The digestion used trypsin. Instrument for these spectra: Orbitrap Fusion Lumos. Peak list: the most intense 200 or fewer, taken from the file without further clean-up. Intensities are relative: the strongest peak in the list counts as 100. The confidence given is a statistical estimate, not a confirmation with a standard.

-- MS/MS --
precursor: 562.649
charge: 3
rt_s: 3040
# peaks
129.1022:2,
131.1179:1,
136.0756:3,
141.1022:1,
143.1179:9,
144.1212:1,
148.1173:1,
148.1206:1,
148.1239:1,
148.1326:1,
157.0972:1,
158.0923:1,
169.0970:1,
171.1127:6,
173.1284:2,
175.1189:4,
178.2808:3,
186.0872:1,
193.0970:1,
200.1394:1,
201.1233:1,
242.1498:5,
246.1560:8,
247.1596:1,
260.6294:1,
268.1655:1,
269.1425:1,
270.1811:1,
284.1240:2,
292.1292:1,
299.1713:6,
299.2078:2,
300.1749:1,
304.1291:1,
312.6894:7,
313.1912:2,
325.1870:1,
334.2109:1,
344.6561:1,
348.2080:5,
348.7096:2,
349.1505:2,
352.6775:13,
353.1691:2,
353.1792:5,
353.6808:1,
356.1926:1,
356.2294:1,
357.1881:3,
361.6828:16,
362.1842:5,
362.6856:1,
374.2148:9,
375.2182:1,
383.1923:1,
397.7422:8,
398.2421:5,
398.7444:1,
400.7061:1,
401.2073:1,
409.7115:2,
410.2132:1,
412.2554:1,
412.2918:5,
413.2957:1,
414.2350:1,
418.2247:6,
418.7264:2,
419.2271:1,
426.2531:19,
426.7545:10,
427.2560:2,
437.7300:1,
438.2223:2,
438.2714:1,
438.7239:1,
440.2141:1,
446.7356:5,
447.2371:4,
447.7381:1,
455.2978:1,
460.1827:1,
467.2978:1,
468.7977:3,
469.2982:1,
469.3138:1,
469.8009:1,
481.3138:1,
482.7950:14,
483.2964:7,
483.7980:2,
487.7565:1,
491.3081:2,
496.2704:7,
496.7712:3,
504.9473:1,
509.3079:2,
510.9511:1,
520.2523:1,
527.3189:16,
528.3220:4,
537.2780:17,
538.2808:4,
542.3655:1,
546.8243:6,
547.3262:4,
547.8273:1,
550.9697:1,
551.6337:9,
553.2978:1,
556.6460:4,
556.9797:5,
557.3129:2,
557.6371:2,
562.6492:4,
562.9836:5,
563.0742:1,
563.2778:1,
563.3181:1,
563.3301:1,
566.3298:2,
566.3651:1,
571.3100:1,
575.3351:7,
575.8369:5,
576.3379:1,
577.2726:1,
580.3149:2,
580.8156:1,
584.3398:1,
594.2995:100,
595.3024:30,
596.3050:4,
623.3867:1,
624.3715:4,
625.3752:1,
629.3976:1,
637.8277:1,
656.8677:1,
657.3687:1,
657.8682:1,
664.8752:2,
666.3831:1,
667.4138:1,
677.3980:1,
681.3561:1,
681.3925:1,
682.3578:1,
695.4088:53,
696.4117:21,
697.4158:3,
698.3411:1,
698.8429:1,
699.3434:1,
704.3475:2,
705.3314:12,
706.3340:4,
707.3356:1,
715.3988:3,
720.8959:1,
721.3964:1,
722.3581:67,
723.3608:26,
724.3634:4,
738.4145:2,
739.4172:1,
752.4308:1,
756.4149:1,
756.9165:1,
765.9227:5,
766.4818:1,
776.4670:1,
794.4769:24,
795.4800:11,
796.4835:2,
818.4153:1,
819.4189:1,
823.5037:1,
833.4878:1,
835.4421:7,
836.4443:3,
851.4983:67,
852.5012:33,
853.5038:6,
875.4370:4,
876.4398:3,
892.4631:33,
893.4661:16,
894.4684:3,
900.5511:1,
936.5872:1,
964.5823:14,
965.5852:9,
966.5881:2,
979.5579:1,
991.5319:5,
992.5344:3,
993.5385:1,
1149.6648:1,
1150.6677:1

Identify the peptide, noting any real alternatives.
KAVIDPAVGLQGYQAR (prob. 0.99)

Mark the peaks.
129.1022 is internal VG-CO, 136.0756 is imm(Y), 141.1022 is b3-H2O++, 143.1179 is internal AV-CO, 144.1212 is internal AV-CO isotope, 157.0972 is internal VG, 158.0923 is y1-NH3+, 169.0970 is internal PA, 171.1127 is internal AV, 175.1189 is y1+, 186.0872 is internal QG, 200.1394 is b2+, 242.1498 is internal LQ, 246.1560 is y2+, 247.1596 is y2+ isotope, 260.6294 is y4-NH3++, 268.1655 is internal PAV, 269.1425 is y4++, 270.1811 is internal VGL, 284.1240 is internal DPA, 292.1292 is internal YQ, 299.1713 is internal GLQ, 299.2078 is b3+, 300.1749 is internal GLQ isotope, 312.6894 is b6++, 313.1912 is b6++ isotope, 325.1870 is internal PAVG, 348.2080 is b7++, 348.7096 is b7++ isotope, 349.1505 is internal QGY, 353.1691 is y6-NH3++, 356.1926 is internal GLQG, 357.1881 is y3-NH3+, 361.6828 is y6++, 362.1842 is y6++ isotope, 362.6856 is y6++ 2nd isotope, 374.2148 is y3+, 375.2182 is y3+ isotope, 383.1923 is internal DPAV, 397.7422 is b8++, 398.2421 is internal VGLQ, 409.7115 is y7-NH3++, 410.2132 is y7-NH3++ isotope, 412.2918 is b4+, 413.2957 is b4+ isotope, 418.2247 is y7++, 418.7264 is y7++ isotope, 419.2271 is y7++ 2nd isotope, 426.2531 is b9++, 426.7545 is b9++ isotope, 427.2560 is b9++ 2nd isotope, 438.2223 is y8-NH3++, 438.2714 is internal PAVGL, 438.7239 is y8-NH3++ isotope, 446.7356 is y8++, 447.2371 is y8++ isotope, 447.7381 is y8++ 2nd isotope, 482.7950 is b10++, 483.2964 is b10++ isotope, 483.7980 is b10++ 2nd isotope, 487.7565 is y9-NH3++, 496.2704 is y9++, 496.7712 is y9++ isotope, 509.3079 is b5-H2O+, 520.2523 is y4-NH3+, 527.3189 is b5+, 528.3220 is b5+ isotope, 537.2780 is y4+, 538.2808 is y4+ isotope, 546.8243 is b11++, 547.3262 is b11++ isotope, 547.8273 is b11++ 2nd isotope, 556.6460 is precursor-H2O+++, 556.9797 is precursor-NH3+++, 557.3129 is precursor-NH3+++ isotope, 562.6492 is precursor+++, 562.9836 is precursor+++ isotope, 563.3181 is precursor+++ 2nd isotope, 566.3298 is b12-H2O++, 575.3351 is b12++, 575.8369 is b12++ isotope, 576.3379 is b12++ 2nd isotope, 577.2726 is y5-NH3+, 580.3149 is y11++, 580.8156 is y11++ isotope, 594.2995 is y5+, 595.3024 is y5+ isotope, 596.3050 is y5+ 2nd isotope, 624.3715 is b6+, 625.3752 is b6+ isotope, 637.8277 is y12++, 656.8677 is b13++, 657.3687 is b13++ isotope, 657.8682 is b13++ 2nd isotope, 667.4138 is a7+, 677.3980 is b7-H2O+, 695.4088 is b7+, 696.4117 is b7+ isotope, 697.4158 is b7+ 2nd isotope, 705.3314 is y6-NH3+, 706.3340 is y6-NH3+ isotope, 707.3356 is y6-NH3+ 2nd isotope, 720.8959 is b14++, 721.3964 is b14++ isotope, 722.3581 is y6+, 723.3608 is y6+ isotope, 724.3634 is y6+ 2nd isotope, 756.4149 is b15++, 756.9165 is b15++ isotope, 766.4818 is a8+, 776.4670 is b8-H2O+, 794.4769 is b8+, 795.4800 is b8+ isotope, 796.4835 is b8+ 2nd isotope, 818.4153 is y7-NH3+, 819.4189 is y7-NH3+ isotope, 823.5037 is a9+, 833.4878 is b9-H2O+, 835.4421 is y7+, 836.4443 is y7+ isotope, 851.4983 is b9+, 852.5012 is b9+ isotope, 853.5038 is b9+ 2nd isotope, 875.4370 is y8-NH3+, 876.4398 is y8-NH3+ isotope, 892.4631 is y8+, 893.4661 is y8+ isotope, 894.4684 is y8+ 2nd isotope, 936.5872 is a10+, 964.5823 is b10+, 965.5852 is b10+ isotope, 966.5881 is b10+ 2nd isotope, 991.5319 is y9+, 992.5344 is y9+ isotope, 993.5385 is y9+ 2nd isotope, 1149.6648 is b12+, 1150.6677 is b12+ isotope

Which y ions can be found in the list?
y1, y2, y3, y4, y5, y6, y7, y8, y9, y11 and y12.

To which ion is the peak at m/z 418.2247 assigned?
mz=418.2247; ion=y7++; description=the last 7 residues (LQGYQAR), charge 2+